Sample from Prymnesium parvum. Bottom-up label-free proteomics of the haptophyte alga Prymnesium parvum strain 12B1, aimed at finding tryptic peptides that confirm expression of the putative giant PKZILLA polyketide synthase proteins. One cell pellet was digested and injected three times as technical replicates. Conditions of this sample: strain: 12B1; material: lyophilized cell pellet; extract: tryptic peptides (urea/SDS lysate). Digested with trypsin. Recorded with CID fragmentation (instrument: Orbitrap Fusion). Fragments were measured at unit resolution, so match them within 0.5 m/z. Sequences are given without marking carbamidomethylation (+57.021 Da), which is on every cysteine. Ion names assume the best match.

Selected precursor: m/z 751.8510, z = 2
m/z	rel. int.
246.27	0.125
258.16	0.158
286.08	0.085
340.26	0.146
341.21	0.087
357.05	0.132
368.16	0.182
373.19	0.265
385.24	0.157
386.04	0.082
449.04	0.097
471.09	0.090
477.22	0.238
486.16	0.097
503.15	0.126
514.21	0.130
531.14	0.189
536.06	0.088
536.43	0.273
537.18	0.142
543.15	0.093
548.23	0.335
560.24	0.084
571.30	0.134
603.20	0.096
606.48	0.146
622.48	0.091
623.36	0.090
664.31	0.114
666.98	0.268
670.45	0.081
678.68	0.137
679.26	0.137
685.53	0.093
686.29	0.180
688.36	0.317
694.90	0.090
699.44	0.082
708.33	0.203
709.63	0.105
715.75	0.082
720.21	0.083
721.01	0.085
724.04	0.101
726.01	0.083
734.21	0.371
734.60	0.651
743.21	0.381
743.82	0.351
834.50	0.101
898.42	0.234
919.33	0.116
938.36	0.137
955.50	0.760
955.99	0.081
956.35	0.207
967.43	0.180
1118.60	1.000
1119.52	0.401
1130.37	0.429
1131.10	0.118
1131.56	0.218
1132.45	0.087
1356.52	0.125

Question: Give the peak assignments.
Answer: 373.19 -> y3 +PEK, 536.43 -> y4 +Y, 664.31 -> y5 +Q, 898.42 -> y7 +PH, 955.50 -> y8 +G, 1118.60 -> y9 +Y, 286.08 -> b3 +GNN, 385.24 -> b4 +V, 548.23 -> b5 +Y, 967.43 -> b9, 1130.37 -> b10 +Y, 1356.52 -> b12 +PE, 368.16 -> b4-NH3, 531.14 -> b5-NH3, 357.05 -> a4, 258.16 -> a3 or y2-H2O, 743.21 -> precursor-H2O++, 743.82 -> precursor-NH3++, 1119.52 -> y9 isotope

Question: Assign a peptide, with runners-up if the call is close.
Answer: {"GNNVYGPHQYPEK": "99%"}

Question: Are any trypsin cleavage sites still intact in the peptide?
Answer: None were missed.

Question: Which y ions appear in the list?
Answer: y3, y4, y5, y7, y8 and y9.

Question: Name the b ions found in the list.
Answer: b3, b4, b5, b9, b10 and b12.